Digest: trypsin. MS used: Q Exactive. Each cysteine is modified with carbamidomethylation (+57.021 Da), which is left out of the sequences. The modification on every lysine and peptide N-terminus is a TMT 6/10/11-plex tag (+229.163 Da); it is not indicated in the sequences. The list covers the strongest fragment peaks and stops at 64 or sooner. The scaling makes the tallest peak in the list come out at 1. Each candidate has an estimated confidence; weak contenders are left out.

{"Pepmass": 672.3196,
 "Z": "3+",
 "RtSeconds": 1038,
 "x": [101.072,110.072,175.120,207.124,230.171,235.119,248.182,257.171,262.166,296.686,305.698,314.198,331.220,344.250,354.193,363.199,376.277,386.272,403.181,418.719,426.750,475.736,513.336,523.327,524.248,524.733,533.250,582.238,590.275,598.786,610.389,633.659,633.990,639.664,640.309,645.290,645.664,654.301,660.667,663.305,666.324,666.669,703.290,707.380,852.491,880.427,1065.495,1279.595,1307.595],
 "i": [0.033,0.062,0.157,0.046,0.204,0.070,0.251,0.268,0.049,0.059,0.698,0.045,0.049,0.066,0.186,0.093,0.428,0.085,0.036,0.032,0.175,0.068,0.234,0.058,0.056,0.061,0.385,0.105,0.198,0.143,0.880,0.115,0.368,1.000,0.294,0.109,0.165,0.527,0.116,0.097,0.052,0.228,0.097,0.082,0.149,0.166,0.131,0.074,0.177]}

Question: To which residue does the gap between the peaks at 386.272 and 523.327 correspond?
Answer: Subtraction gives 137.055, which matches the residue mass of histidine (H) (137.059).

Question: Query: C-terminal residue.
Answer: Lysine (K)

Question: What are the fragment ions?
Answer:
| m/z | ion |
|---|---|
| 376.277 | y1 |
| 513.336 | y2 |
| 257.171 | y2 2+ |
| 610.389 | y3 |
| 305.698 | y3 2+ |
| 852.491 | y6 |
| 426.750 | y6 2+ |
| 386.272 | b1 |
| 523.327 | b2 |
| 262.166 | b2 2+ |
| 403.181 | b4 2+ |
| 582.238 | b7 2+ |
| 703.290 | b10 2+ |
| 707.380 | b4-H3PO4 |
| 354.193 | b4-H3PO4 2+ |
| 418.719 | b5-H3PO4 2+ |
| 475.736 | b6-H3PO4 2+ |
| 1065.495 | b7-H3PO4 |
| 533.250 | b7-H3PO4 2+ |
| 590.275 | b9-H3PO4 2+ |
| 1307.595 | b10-H3PO4 |
| 654.301 | b10-H3PO4 2+ |
| 639.664 | parent-H3PO4 3+ |
| 666.324 | parent-H2O 3+ |
| 207.124 | internal PH-CO |
| 235.119 | internal PH |
| 101.072 | imm. Q |
| 110.072 | imm. H |
| 230.171 | intact tag |

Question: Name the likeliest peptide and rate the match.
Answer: RHS(+79.97)DENDGGQPHK
Estimated probability: 99%